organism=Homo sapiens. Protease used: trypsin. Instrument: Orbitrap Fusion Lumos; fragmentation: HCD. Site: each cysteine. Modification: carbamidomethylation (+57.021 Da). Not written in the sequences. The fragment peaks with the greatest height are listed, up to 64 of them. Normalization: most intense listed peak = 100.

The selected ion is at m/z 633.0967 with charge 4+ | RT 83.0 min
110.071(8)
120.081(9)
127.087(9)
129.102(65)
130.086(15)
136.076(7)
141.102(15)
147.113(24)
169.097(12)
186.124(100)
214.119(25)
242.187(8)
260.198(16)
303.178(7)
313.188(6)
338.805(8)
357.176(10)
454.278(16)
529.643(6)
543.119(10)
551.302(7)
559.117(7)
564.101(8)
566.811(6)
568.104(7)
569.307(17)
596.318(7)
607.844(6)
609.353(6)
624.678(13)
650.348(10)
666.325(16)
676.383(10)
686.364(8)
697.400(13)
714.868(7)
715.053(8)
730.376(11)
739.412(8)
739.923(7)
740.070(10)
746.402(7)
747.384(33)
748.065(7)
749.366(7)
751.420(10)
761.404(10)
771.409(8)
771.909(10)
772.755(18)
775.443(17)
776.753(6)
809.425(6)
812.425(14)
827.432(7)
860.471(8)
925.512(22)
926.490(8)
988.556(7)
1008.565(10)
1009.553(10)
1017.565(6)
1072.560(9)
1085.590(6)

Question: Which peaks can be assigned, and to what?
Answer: 110.07 = imm. H; 129.10 = y1-H2O; 130.09 = y1-NH3; 136.08 = imm. Y; 147.11 = y1; 186.12 = a2; 214.12 = b2; 242.19 = y2-H2O; 260.20 = y2; 313.19 = b3; 357.18 = internal LEN; 454.28 = y4; 551.30 = y5-H2O; 569.31 = y5; 650.35 = y11 2+; 697.40 = y6; 714.87 = y12 2+; 747.38 = b6; 771.41 = y13 2+; 771.91 = y13 2+ M+1; 772.76 = y19 3+; 812.43 = y7; 860.47 = b7; 925.51 = y8; 988.56 = b8; 1072.56 = y9

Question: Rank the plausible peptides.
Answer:
1) NVVYRDLKLENLM(ox)LDKDGHIK - 99%

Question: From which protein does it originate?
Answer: RAC-alpha serine/threonine-protein kinase (AKT1, P31749), residues 269 to 289.